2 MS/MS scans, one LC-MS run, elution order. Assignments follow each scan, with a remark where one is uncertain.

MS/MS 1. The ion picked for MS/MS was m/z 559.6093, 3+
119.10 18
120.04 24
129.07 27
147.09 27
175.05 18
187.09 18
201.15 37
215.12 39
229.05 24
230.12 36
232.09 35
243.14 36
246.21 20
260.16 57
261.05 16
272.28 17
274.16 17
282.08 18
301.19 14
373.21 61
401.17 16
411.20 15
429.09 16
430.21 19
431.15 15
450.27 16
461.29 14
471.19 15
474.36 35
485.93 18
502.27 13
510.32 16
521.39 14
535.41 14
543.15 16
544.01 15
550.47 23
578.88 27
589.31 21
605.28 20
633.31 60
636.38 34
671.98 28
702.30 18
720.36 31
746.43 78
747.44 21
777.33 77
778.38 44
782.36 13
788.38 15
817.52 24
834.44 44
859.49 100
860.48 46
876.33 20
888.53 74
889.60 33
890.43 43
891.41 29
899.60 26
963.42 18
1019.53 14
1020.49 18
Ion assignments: no assignments
Candidate: none found

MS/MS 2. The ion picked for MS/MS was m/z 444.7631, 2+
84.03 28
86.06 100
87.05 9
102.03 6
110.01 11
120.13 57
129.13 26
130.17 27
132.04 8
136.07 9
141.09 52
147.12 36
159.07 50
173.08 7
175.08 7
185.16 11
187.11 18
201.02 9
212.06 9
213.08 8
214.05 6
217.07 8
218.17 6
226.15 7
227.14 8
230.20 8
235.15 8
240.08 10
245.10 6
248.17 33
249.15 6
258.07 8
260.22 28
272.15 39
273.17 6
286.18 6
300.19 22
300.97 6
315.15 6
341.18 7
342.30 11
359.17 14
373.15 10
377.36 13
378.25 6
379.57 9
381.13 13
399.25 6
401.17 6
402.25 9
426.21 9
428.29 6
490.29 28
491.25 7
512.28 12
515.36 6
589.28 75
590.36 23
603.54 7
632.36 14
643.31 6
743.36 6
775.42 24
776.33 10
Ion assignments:
y1 +K: 147.12
y2 +T: 248.17
y4 +LE: 490.29
y5 +V: 589.28
y6 +W: 775.42
b2 +LW: 300.19
b3 +V: 399.25
b4 +L: 512.28
y1-H2O: 129.13
y2-H2O: 230.20
y3-H2O: 359.17
b3-H2O: 381.13
a2: 272.15
imm. W: 159.07
y4 isotope: 491.25
y5 isotope: 590.36
y6 isotope: 776.33
Candidate: LWVLETK
Match confidence: very high, 98%
Other candidates: none close
PTMs: none | Calculated mass: 887.5117 Da | Bonds covered: 6 of 6 | Taxon: Homo sapiens

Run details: Sample from Homo sapiens. Enzyme: trypsin. Fragmentation by HCD; spectra measured on Orbitrap Eclipse. MS2 resolution: low (0.5 m/z tolerance).